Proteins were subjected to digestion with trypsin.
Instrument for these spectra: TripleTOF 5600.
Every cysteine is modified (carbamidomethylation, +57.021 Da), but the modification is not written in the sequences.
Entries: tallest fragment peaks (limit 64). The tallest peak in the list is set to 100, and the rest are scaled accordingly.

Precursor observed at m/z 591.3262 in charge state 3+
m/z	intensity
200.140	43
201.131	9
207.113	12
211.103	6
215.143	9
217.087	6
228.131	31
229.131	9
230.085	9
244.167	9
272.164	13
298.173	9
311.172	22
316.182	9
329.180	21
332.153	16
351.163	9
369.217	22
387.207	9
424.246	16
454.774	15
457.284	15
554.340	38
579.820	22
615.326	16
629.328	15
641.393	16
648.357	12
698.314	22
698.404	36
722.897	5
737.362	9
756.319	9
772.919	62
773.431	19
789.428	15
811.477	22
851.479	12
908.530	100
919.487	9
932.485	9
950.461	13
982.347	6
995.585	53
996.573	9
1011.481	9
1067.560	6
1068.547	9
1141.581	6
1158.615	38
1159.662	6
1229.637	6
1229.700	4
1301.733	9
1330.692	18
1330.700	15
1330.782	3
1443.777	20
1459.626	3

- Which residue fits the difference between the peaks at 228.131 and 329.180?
  Gap: 101.049 | Match: threonine (T) | Residue mass: 101.048

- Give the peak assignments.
  y2 +PK = 244.167; y4 +GR = 457.284; y5 +P = 554.340; y7 +GS = 698.404; y8 +L = 811.477; y9 +P = 908.530; y9++ = 454.774; y11 +YS = 1158.615; y11++ = 579.820; y12 +A = 1229.637; y12++ = 615.326; y13 +T = 1330.700; y14 +L = 1443.777; y15++ +T = 772.919; b2 +NI = 228.131; b3 +T = 329.180; y11-NH3 = 1141.581; b2-NH3 = 211.103; b3-H2O = 311.172; b4-H2O = 424.246; a2 = 200.140; int(SPL) = 298.173

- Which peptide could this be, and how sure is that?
    NITLTAYSPLGSPGRPK | 0.99

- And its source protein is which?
  alcohol dehydrogenase (NADP(+)) (A0A8C7T7W6), residues 210 to 226; number of other genes with the same peptide: 1.